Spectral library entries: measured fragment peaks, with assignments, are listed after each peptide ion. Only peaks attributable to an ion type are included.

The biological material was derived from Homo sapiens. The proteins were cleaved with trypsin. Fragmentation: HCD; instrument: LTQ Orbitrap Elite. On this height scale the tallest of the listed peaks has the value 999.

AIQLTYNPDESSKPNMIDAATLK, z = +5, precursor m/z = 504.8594
129.1020 448 y1-H2O
130.0862 135 y1-NH3
136.0754 657 immonium Y
147.1126 267 y1
157.1332 780 a2
159.0758 75 int DA-CO
185.0915 113 int PD-CO
185.1277 288 b2
187.0714 71 int DA
187.1434 80 int LT-CO
197.1278 69 int LT-H2O
212.1022 113 int NP
213.0863 278 int PD
214.1540 70 int IQ-CO
215.1384 54 int LT
216.1341 82 int SK
242.1501 148 int IQ
258.1069 82 int DAA
260.1965 215 y2
278.1123 126 int YN
313.1867 524 b3
325.1843 89 int QLT-H2O
342.1284 87 int PDE
343.1402 89 int PNM
343.1944 70 int QLT
359.1547 107 int DAAT
361.2436 264 y3
414.2745 63 y4-H2O
426.2669 97 b4
432.2802 202 y4
509.3098 134 b5-H2O
527.3168 99 b5
571.2540 53 int PNMID
572.9559 130 y16+++
600.3289 100 y6-H2O
618.3450 999 y6
644.2892 109 int PDESSK
672.3698 120 b6-H2O
688.3620 88 y13++
731.4267 181 y7
744.3801 56 y14-NH3++
752.8884 63 y14++
810.3984 105 y15++
1073.5680 204 y10
1215.5410 63 b11-NH3
Probability: 99%

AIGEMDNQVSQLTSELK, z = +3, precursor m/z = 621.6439
129.1018 118 y1-H2O
130.0852 71 y1-NH3
147.1122 131 y1
157.1332 999 a2
185.1282 320 b2
187.0719 103 int GE
198.0864 40 int SQ-H2O
216.0973 128 int SQ
230.0770 42 int DN
242.1488 83 b3
260.1968 175 y2
318.1264 56 int TSE
358.1370 52 int DNQ
389.2412 51 y3
431.2132 43 int LTSE
476.2704 235 y4
489.1756 60 int MDNQ
577.3185 472 y5
617.2560 95 b6
690.4030 358 y6
731.2949 66 b7
801.4392 102 y7-NH3
818.4569 164 y7
842.3344 78 b8-NH3
859.3546 176 b8
888.4639 119 y8-NH3
905.4907 743 y8
1004.5641 189 y9
Probability: 99%